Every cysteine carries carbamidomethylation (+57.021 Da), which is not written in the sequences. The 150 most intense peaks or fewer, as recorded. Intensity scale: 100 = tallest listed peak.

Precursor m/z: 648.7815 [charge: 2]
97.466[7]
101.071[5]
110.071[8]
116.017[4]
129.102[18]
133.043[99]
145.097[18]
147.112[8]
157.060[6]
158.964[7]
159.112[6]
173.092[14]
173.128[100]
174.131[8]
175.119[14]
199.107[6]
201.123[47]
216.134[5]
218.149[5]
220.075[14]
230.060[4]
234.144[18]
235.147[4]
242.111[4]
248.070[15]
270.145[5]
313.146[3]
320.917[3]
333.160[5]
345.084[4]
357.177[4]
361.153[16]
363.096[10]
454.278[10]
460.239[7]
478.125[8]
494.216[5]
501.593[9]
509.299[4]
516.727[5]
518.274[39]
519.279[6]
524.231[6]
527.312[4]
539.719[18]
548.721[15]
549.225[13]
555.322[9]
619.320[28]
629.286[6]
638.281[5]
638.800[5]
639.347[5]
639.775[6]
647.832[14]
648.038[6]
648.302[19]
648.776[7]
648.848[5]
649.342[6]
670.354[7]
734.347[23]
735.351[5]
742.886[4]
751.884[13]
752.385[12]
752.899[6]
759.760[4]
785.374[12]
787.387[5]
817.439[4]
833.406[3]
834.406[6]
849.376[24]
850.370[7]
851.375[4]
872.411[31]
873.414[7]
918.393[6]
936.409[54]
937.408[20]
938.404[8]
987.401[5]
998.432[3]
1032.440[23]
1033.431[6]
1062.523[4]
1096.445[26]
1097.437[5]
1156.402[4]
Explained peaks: 175.119 is y1 +R, 518.274 is y4 +PM[Oxidation]V, 619.320 is y5 +T, 734.347 is y6 +D, 849.376 is y7 +D, 936.409 is y8 +S, 1096.445 is y9 +C, 548.721 is y9 2+, 201.123 is b2 +SL, 361.153 is b3 +C, 454.278 is y4-CH4SO, 555.322 is y5-CH4SO, 670.354 is y6-CH4SO, 785.374 is y7-CH4SO, 872.411 is y8-CH4SO, 918.393 is y8-H2O, 1032.440 is y9-CH4SO, 516.727 is y9-CH4SO 2+, 539.719 is y9-H2O 2+, 173.128 is a2, 333.160 is a3, 639.775 is prec-H2O 2+, 648.776 is prec 2+, 199.107 is internal TP, 220.075 is internal CS-CO, 230.060 is internal CS-H2O, 248.070 is internal CS, 345.084 is internal CSD-H2O, 363.096 is internal CSD, 478.125 is internal CSDD, 133.043 is imm C(cam), 174.131 is a2 isotope, 519.279 is y4 isotope, 549.225 is y9 2+ isotope, 735.351 is y6 isotope, 850.370 is y7 isotope, 851.375 is y7 2nd isotope, 873.414 is y8-CH4SO isotope, 937.408 is y8 isotope, 938.404 is y8 2nd isotope, 1033.431 is y9-CH4SO isotope, 1097.437 is y9 isotope
Peptide matches:
#1 SLCSDDTPM[Oxidation]VR (confidence 99%)
Modifications: oxidation on M9
Molecular formula: C50H85N15O21S2
Monoisotopic mass: 1295.5486 Da
Organism: Homo sapiens
Precursor neutral mass: 1295.548 Da

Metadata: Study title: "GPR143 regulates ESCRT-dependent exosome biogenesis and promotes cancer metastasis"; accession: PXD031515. Species: Homo sapiens. The study asks how the atypical GPCR GPR143 controls ESCRT-dependent exosome biogenesis and exosome cargo in cancer cells. Proteins from either purified exosomes or GPR143-FLAG immunoprecipitates were separated by SDS gel, sliced and analysed by LC-MS/MS. The runs appear to compare GPR143-overexpressing samples (O) with vector controls (V), two samples each cut into nine gel slices. Instrument: Q Exactive.